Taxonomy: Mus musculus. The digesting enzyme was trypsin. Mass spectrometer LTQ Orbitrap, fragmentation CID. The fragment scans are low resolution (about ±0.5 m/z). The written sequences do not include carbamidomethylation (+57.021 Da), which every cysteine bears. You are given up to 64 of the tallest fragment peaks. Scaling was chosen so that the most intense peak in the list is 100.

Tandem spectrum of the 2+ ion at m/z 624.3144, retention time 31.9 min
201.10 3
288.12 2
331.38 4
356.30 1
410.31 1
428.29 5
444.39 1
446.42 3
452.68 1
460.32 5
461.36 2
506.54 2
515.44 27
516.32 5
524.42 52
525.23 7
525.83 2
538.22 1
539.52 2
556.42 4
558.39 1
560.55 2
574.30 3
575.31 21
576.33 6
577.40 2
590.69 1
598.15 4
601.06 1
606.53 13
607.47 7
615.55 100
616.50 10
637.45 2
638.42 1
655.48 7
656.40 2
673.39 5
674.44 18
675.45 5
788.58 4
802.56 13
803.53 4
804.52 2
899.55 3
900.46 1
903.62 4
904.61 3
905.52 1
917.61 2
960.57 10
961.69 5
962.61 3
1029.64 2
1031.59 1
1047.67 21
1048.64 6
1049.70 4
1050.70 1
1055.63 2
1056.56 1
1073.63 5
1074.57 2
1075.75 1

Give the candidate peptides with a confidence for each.
DSQDEVKSLAR
Probability correct: 0.98

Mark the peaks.
y4 446.42
y6 673.39
b3 331.38
b5 575.31
b6 674.44
b10 1073.63
y5-18 556.42
y6-18 655.48
y8-18 899.55
y7 or b7 802.56
precursor-18^2 615.55
b5 13C 576.33
b6 13C 675.45
y8-18 13C 900.46
b10 13C 1074.57

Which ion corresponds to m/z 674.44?
The peak at m/z 674.44 belongs to b6, i.e. the first 6 residues (DSQDEV), charge 1+.